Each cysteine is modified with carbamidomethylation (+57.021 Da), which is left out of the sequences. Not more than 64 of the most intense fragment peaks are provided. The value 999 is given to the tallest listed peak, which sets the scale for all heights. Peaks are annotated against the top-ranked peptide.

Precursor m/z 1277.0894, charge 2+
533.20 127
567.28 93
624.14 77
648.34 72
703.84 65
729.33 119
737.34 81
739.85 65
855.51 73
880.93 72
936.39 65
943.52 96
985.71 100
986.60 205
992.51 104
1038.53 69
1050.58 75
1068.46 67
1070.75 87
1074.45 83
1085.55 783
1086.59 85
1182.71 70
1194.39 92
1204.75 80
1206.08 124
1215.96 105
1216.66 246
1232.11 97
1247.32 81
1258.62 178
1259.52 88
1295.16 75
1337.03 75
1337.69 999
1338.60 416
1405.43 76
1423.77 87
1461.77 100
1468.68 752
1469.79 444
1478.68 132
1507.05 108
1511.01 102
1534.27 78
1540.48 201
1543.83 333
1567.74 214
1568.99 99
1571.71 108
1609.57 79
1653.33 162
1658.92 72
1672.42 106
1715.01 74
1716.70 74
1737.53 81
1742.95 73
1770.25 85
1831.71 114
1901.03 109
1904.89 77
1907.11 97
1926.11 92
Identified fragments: 533.20 -> y4, 648.34 -> y5 +D, 1068.46 -> y9, 1337.69 -> y12 +PDG, 1468.68 -> y13 +M, 1567.74 -> y14 +V, 1206.08 -> y22++, 729.33 -> b6, 986.60 -> b9 +SGI, 1085.55 -> b10 +V, 1216.66 -> b11 +M, 1742.95 -> b17, 1050.58 -> y9-H2O, 855.51 -> b8-H2O, 1715.01 -> a17, 1086.59 -> b10 isotope, 1338.60 -> y12 isotope, 1469.79 -> y13 isotope
Possible sequences:
1. [+43.0058]-VLECLASGIVMPDGSGIYDPCEK (confidence 40%)
Precursor neutral mass: 2552.164 Da

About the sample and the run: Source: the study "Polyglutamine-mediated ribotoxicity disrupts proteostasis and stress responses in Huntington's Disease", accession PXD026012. Species listed for the study: Homo sapiens and Mus musculus. Recorded for this sample: method: CID, ion trap MS/MS peak list (MaxQuant). Proteolysis: trypsin. Fragment masses are of low resolution, good to about 0.5 m/z.